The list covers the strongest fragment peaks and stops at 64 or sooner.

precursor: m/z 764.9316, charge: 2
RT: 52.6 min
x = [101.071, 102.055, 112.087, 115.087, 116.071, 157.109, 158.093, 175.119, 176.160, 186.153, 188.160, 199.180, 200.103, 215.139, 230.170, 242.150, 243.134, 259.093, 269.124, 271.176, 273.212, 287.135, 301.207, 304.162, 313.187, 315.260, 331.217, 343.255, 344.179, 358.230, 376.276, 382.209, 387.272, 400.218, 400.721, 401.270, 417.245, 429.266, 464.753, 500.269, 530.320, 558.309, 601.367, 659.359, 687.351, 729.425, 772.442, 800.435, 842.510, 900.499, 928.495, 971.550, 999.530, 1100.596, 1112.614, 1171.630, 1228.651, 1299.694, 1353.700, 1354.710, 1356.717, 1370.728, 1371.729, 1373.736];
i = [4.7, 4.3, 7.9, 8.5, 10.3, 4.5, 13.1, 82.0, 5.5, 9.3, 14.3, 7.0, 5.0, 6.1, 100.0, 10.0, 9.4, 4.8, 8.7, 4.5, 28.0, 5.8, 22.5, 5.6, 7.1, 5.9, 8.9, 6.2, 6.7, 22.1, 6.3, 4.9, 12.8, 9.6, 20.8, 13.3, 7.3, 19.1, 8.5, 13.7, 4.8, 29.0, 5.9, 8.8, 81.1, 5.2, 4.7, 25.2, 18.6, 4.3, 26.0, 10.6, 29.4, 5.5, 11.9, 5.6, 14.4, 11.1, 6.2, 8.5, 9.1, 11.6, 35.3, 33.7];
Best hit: (+229.16)-AGAEELQALLER
Est. probability: 99%
Mods: a TMT 6/10/11-plex tag on the N-terminus
Calculated monoisotopic mass: 1527.8460 Da
Intensity explained: 71%
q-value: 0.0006
Protein match: E3 ubiquitin-protein ligase UBR3 (Ubr3, Q5U430)
Species: Mus musculus
Fragment assignments:
ion	m/z
immonium Q	101.071
immonium E	102.055
immonium R-NH3	112.087
y1-H2O	157.109
y1-NH3	158.093
y1	175.119
internal-QA	200.103
internal-EL-CO	215.139
intact tag	230.170
internal-LQ	242.150
internal-EL	243.134
internal-EE	259.093
a1	273.212
y2-NH3	287.135
b1	301.207
y2	304.162
internal-LQA	313.187
b2	358.230
y3-NH3	400.218
a3	401.270
y3	417.245
b3	429.266
b4	558.309
y5	601.367
a5	659.359
b5	687.351
y6	729.425
a6	772.442
b6	800.435
y7	842.510
a7	900.499
b7	928.495
y8	971.550
b8	999.530
y9	1100.596
b9	1112.614
y10	1171.630
y11	1228.651

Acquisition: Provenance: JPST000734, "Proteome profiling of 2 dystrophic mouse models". The material is from Mus musculus. Muscle cryosections lysed in SDS, filter-aided digestion with trypsin, TMT10plex labelling, IPG-IEF pH 3.7-4.9 peptide fractionation; nanoLC C18 with DMSO/formic acid gradient, Q Exactive data-dependent top-5 HCD. Recorded for this sample: strain: C57BL/6 background; material: tibialis anterior muscle; health: mixed: healthy and Duchenne muscular dystrophy models; time: 80 weeks of age; multiplexed genotypes: wild type, mdx, mdx52 (3 mice each); fraction: IEF fraction 32. Proteins were cut into peptides with trypsin. Fragmentation was carried out by HCD, with Q Exactive as the instrument.